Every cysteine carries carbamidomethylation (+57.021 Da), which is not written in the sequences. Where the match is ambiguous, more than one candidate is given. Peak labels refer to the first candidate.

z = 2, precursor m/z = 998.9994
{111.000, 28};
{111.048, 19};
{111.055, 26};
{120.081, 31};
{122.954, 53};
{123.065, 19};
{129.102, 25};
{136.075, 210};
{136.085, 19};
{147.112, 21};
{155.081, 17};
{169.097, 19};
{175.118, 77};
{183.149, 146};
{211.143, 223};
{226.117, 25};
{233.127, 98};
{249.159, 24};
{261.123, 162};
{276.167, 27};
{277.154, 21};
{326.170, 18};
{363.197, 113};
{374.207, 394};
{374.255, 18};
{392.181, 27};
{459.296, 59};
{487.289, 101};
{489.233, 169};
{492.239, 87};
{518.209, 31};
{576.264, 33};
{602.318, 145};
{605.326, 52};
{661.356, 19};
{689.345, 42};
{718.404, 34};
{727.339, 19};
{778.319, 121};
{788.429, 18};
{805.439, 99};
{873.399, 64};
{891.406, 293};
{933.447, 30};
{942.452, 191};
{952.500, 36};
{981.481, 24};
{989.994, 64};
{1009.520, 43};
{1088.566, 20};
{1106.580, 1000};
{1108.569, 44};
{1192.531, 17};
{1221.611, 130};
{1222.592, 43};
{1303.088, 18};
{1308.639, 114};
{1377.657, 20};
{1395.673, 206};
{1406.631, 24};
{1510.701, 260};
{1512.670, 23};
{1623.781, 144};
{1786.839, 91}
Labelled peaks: 175.118 [y(1)]; 276.167 [y(2)]; 363.197 [y(3)]; 492.239 [y(4)]; 605.326 [y(5)]; 718.404 [y(6)]; 805.439 [y(7)]; 952.500 [y(8)]; 1009.520 [y(9)]; 1106.580 [y(10)]; 1221.611 [y(11)]; 1308.639 [y(12)]; 1395.673 [y(13)]; 1510.701 [y(14)]; 1623.781 [y(15)]; 1786.839 [y(16)]; 942.452 [y(17)++]; 211.143 [b(2)]; 374.207 [b(3)]; 487.289 [b(4)]; 602.318 [b(5)]; 689.345 [b(6)]; 891.406 [b(8)]; 1088.566 [y(10)-H2O]; 1377.657 [y(13)-H2O]; 933.447 [y(17)-H2O++]; 873.399 [b(8)-H2O]; 183.149 [a(2)]; 459.296 [a(4)]; 661.356 [a(6)]; 989.994 [prec-H2O++]; 155.081 [internal PG]; 233.127 [internal PY-CO]; 249.159 [internal YL-CO]; 261.123 [internal PY]; 277.154 [internal YL]; 392.181 [internal YLD]; 489.233 [internal PYLD]; 576.264 [internal PYLDS]; 120.081 [Imm-F]; 136.075 [Imm-Y]
Best candidate: LPYLDSSDPGFSLLESTR
Conf.: near certain
PTMs: none; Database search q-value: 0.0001; Protein: AB hydrolase-1 domain-containing protein (AXG93_2818s1040, A0A176VXD8); Organism: Marchantia polymorpha

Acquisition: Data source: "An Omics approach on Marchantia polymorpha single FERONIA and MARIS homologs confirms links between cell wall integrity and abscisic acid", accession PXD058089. The origin of the sample is Marchantia polymorpha. The sample: run type: fraction series; material: thallus with rhizoids; pooled conditions: Tak-1, Tak-2, Mpfer-1, Mpmri-1; extract: strong cation exchange fractionation; fraction: SCX fraction 6. Peptides were produced with trypsin as the protease. How were the spectra acquired? On Q Exactive Plus, using HCD.